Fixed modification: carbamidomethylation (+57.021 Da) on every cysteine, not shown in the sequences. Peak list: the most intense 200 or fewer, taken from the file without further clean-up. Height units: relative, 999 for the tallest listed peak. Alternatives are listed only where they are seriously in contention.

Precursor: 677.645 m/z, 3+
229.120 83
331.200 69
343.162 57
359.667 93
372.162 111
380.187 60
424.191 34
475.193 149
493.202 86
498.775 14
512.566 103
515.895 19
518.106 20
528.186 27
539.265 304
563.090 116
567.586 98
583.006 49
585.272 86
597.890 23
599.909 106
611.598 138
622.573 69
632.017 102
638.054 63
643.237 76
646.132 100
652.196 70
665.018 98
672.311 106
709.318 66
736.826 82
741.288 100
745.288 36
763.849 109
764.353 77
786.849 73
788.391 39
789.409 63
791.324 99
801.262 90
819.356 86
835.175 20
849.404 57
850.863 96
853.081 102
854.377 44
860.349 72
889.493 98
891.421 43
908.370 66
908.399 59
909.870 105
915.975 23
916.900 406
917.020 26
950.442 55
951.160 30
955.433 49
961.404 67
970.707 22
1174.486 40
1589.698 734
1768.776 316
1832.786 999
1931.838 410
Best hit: VVDQPDADHVTLTM[Oxidation]ECGK
Confidence in the match: very likely
Calculated monoisotopic mass: 2029.9085 Da | Explained intensity: 51% | Bond coverage: 7 of 17 | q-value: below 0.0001 | Protein's organism: Caulobacter vibrioides | Residues the ladder does not order: D3-Q4, P5-V10, T13-M14, E15-K18
Ions assigned: 343.162 is internal VDQ | 475.193 is y4-H2O | 493.202 is y4 | 611.598 is y16^3 | 741.288 is y6 | 786.849 is y14-NH3^2 | 850.863 is y15-NH3^2 | 854.377 is y7 | 891.421 is y8-CH4SO | 908.370 is y16-NH3^2 | 916.900 is y16^2 | 955.433 is y8 | 1589.698 is y14 | 1768.776 is y16-CH4SO | 1832.786 is y16 | 1931.838 is y17

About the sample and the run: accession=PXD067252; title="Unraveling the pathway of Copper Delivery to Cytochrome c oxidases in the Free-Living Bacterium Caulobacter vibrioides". The origin of the sample is Caulobacter vibrioides NA1000. Sample details: strain: NA1000; material: whole cells. Protease for the digest: trypsin. Spectrometer: timsTOF Pro.